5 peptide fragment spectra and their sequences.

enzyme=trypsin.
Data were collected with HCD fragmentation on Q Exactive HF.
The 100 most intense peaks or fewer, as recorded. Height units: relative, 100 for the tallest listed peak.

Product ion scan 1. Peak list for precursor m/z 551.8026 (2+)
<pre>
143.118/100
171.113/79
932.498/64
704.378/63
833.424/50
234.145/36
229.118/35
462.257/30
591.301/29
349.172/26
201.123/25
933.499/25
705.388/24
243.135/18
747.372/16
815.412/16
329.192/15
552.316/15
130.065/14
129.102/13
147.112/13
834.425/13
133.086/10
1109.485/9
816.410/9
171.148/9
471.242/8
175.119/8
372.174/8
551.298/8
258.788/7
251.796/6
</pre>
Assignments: 147.112 -> y1; 234.145 -> y2; 349.172 -> y3; 462.257 -> y4; 591.301 -> y5; 704.378 -> y6; 833.424 -> y7; 932.498 -> y8; 171.113 -> b2; 129.102 -> y1-H2O; 815.412 -> y7-H2O; 143.118 -> a2; 201.123 -> internal VE-CO; 229.118 -> internal VE; 243.135 -> internal EL; 372.174 -> internal ELE; 471.242 -> internal VELE; 705.388 -> y6 13C; 816.410 -> y7-H2O 13C; 834.425 -> y7 13C; 933.499 -> y8 13C
ID: AVVELELDSK
Match probability: 0.99
Chemical formula: C48H83N11O18 | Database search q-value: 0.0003 | Precursor neutral mass: 1101.591 Da

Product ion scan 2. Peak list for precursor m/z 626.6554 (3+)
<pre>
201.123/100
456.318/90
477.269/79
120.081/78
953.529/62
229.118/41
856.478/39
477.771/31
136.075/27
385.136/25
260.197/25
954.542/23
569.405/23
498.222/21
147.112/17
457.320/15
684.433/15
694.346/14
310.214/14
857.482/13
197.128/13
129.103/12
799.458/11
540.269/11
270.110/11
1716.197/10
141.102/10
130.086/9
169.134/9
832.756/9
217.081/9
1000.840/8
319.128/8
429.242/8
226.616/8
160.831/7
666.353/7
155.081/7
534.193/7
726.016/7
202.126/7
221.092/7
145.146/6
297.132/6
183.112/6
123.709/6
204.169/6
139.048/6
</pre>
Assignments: 147.112 -> y1; 260.197 -> y2; 456.318 -> y4; 569.405 -> y5; 684.433 -> y6; 799.458 -> y7; 856.478 -> y8; 953.529 -> y9; 477.269 -> y9²⁺; 229.118 -> b2; 129.103 -> y1-H2O; 130.086 -> y1-NH3; 540.269 -> b5-H2O; 201.123 -> a2; 155.081 -> internal PG; 169.134 -> internal PV-CO; 197.128 -> internal PV; 217.081 -> internal SE; 221.092 -> internal YG; 270.110 -> internal PGD; 310.214 -> internal IPV; 385.136 -> internal PGDD; 498.222 -> internal PGDDI; 120.081 -> imm. F; 136.075 -> imm. Y; 202.126 -> a2 13C; 457.320 -> y4 13C; 477.771 -> y9²⁺ 13C; 857.482 -> y8 13C
ID: DLLSEYGFPGDDIPVIK
Match probability: 0.99
Chemical formula: C87H132N18O28 | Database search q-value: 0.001 | Precursor neutral mass: 1876.944 Da

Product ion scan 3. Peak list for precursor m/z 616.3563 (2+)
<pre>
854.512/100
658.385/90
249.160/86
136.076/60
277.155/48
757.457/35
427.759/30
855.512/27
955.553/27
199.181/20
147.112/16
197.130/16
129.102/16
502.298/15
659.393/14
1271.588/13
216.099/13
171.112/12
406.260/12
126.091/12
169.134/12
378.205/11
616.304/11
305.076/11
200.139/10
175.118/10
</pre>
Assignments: 147.112 -> y1; 502.298 -> y4; 658.385 -> y6; 757.457 -> y7; 854.512 -> y8; 427.759 -> y8²⁺; 955.553 -> y9; 277.155 -> b2; 378.205 -> b3; 129.102 -> y1-H2O; 249.160 -> a2; 169.134 -> internal PV-CO; 197.130 -> internal PV; 136.076 -> imm. Y; 659.393 -> y6 13C; 855.512 -> y8 13C
ID: IYTPVGVNQLK
Match probability: 0.99
Chemical formula: C57H94N14O16 | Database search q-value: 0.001 | Precursor neutral mass: 1230.698 Da

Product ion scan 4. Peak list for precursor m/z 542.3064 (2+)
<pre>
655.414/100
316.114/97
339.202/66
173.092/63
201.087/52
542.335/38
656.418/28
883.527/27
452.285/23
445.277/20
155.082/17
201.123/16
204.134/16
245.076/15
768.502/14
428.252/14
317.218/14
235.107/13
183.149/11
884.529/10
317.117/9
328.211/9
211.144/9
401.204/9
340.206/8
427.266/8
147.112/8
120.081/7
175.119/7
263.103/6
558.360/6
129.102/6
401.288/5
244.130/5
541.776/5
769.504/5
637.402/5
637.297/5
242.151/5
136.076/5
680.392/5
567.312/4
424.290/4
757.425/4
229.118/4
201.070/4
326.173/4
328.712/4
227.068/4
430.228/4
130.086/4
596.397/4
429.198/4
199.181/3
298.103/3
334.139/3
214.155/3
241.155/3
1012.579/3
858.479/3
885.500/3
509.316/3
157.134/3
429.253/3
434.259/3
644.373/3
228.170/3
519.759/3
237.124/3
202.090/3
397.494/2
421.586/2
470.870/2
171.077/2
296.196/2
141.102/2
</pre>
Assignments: 147.112 -> y1; 204.134 -> y2; 317.218 -> y3; 445.277 -> y4; 558.360 -> y5; 655.414 -> y6; 328.211 -> y6²⁺; 768.502 -> y7; 883.527 -> y8; 201.087 -> b2; 316.114 -> b3; 429.198 -> b4; 129.102 -> y1-H2O; 130.086 -> y1-NH3; 427.266 -> y4-H2O; 428.252 -> y4-NH3; 298.103 -> b3-H2O; 173.092 -> a2; 401.204 -> a4; 183.149 -> internal LP-CO; 201.123 -> internal DL-CO; 211.144 -> internal LP; 214.155 -> internal IQ-CO; 227.068 -> internal ED-H2O; 229.118 -> internal DL; 242.151 -> internal IQ; 245.076 -> internal ED; 326.173 -> internal DLP; 339.202 -> internal PIQ; 452.285 -> internal LPIQ; 202.090 -> b2 13C; 317.117 -> b3 13C; 328.712 -> y6²⁺ 13C; 340.206 -> internal PIQ 13C; 429.253 -> y4-NH3 13C; 656.418 -> y6 13C; 769.504 -> y7 13C; 884.529 -> y8 13C
ID: AEDLPIQIGK
Match probability: 0.99
Chemical formula: C48H82N12O16 | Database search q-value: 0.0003 | Precursor neutral mass: 1082.598 Da

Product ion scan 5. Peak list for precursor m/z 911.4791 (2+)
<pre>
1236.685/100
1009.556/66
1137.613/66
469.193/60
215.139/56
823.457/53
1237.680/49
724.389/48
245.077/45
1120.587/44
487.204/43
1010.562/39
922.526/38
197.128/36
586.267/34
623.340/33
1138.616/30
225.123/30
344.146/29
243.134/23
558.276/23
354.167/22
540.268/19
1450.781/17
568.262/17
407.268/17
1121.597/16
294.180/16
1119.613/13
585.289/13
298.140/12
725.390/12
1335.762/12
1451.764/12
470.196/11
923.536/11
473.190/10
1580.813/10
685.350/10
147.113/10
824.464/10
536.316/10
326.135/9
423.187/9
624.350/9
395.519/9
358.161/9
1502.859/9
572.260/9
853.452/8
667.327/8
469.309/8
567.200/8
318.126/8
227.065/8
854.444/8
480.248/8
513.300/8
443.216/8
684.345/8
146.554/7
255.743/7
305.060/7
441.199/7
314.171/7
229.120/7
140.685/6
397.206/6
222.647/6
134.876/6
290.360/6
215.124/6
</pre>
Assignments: 147.113 -> y1; 294.180 -> y2; 407.268 -> y3; 536.316 -> y4; 623.340 -> y5; 724.389 -> y6; 823.457 -> y7; 922.526 -> y8; 1009.556 -> y9; 1137.613 -> y10; 1236.685 -> y11; 1335.762 -> y12; 1450.781 -> y13; 243.134 -> b2; 487.204 -> b4; 586.267 -> b5; 685.350 -> b6; 1119.613 -> y10-H2O; 1120.587 -> y10-NH3; 225.123 -> b2-H2O; 354.167 -> b3-H2O; 469.193 -> b4-H2O; 568.262 -> b5-H2O; 667.327 -> b6-H2O; 215.139 -> a2; 558.276 -> a5; 227.065 -> internal ED-H2O; 245.077 -> internal ED; 314.171 -> internal DVV; 326.135 -> internal EDV-H2O; 344.146 -> internal EDV; 358.161 -> internal IED; 443.216 -> internal EDVV; 470.196 -> b4-H2O 13C; 725.390 -> y6 13C; 824.464 -> y7 13C; 923.536 -> y8 13C; 1010.562 -> y9 13C; 1121.597 -> y10-NH3 13C; 1138.616 -> y10 13C; 1237.680 -> y11 13C
ID: EIEDVVQSVVTSELFK
Match probability: 0.99
Chemical formula: C81H132N18O29 | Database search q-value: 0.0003 | Precursor neutral mass: 1820.944 Da